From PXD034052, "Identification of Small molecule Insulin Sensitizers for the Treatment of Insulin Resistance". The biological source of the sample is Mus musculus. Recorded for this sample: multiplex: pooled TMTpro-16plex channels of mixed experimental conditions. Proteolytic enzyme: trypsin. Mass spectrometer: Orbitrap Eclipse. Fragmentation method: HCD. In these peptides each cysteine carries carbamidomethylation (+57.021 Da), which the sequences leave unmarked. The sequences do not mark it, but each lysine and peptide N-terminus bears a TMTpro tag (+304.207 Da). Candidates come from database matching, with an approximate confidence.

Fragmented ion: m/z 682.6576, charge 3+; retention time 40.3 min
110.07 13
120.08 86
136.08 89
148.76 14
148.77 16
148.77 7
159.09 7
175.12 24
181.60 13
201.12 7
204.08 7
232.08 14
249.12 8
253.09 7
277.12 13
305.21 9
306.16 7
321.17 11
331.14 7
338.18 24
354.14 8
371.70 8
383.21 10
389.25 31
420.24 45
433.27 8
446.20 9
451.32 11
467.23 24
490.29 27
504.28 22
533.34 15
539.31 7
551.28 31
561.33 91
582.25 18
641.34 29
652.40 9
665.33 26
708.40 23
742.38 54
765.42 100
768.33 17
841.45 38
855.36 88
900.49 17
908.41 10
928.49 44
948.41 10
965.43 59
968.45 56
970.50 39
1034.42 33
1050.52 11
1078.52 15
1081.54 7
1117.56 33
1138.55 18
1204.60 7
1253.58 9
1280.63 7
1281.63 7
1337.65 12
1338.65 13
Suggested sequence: DMNQDGLISWDEYR
Reliability: 99%
Modifications: only the fixed ones | Precursor mass error: +1.2 ppm | Protein: Calumenin (Calu, Q6XLQ8) | Location: 117-130 | Organism: Mus musculus
Annotation:
ion	m/z
imm(Y)	136.08
y6	855.36
b6	965.43
y7	968.45
b1	420.24
b2	551.28
b3	665.33
y3	467.23
y2	338.18
y1	175.12
y9	1138.55
y4	582.25
y5	768.33
b7	1078.52
a7	1050.52
b5	908.41
b6-NH3	948.41
cleaved tag	305.21
y10	1253.58
imm(W)	159.09
y8	1081.54